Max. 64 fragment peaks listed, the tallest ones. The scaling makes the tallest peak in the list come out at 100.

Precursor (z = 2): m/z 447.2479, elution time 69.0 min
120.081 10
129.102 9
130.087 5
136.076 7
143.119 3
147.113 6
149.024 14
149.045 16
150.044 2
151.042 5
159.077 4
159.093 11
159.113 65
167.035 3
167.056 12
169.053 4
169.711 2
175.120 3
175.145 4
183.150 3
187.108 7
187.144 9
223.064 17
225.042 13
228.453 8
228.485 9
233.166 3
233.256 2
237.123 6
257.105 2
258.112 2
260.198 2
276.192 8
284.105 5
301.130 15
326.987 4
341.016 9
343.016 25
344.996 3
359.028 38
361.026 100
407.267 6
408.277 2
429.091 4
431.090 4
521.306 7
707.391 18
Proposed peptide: SVWNFLK
Match confidence: 99%
Precursor mass error: +0.6 ppm | Source protein: Peroxisomal biogenesis factor 3 (PEX3, P56589) | Protein positions: 4-10 | Measured neutral mass: 892.481 Da
Fragment matches: 120.08 immonium F, 129.10 y(1)-H2O, 130.09 y(1)-NH3, 147.11 y(1), 159.09 immonium W, 159.11 a(2), 187.11 b(2), 260.20 y(2), 407.27 y(3), 521.31 y(4), 707.39 y(5)

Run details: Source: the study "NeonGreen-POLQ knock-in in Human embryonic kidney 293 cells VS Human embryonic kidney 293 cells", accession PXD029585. Sample origin: Homo sapiens. The sample: strain: HEK-293T; material: nuclear extract; extract: mNeonGreen-Trap immunoprecipitation. Protein cleavage by trypsin. Fragmentation: HCD; instrument: Orbitrap Exploris 480.